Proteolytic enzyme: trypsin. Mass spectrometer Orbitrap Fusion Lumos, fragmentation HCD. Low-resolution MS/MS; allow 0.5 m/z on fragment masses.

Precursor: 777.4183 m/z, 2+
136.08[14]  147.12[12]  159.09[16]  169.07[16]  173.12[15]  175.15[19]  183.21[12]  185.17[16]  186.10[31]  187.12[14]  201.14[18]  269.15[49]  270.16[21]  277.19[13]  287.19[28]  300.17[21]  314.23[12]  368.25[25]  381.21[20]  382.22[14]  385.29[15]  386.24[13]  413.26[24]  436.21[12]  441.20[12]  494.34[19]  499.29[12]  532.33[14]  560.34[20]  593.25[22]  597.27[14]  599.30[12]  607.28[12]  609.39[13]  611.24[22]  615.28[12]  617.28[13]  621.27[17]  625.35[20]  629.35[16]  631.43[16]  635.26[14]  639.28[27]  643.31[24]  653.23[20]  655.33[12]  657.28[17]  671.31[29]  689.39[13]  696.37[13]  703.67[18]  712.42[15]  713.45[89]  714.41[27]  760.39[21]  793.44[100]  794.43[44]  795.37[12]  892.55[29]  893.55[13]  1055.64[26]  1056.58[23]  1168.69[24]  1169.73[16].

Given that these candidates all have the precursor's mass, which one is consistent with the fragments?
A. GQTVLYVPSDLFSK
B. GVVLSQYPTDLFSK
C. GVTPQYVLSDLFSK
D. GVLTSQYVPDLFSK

Candidate A: GQTVLYVPSDLFSK. Matched b and y ions per candidate: 13 for A, 5 for B, 5 for C and 6 for D.

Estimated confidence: high
Peaks accounted for:
imm(Y): 136.08
y1: 147.12
b2-NH3: 169.07
b2: 186.10
b3-H2O: 269.15
b3: 287.19
b4-H2O: 368.25
y3: 381.21
b4: 386.24
y4: 494.34
b5: 499.29
y5: 609.39
y6: 696.37
y7: 793.44
y7 isotope: 794.43
y8: 892.55
y8 isotope: 893.55
y9: 1055.64
y10: 1168.69
y10 isotope: 1169.73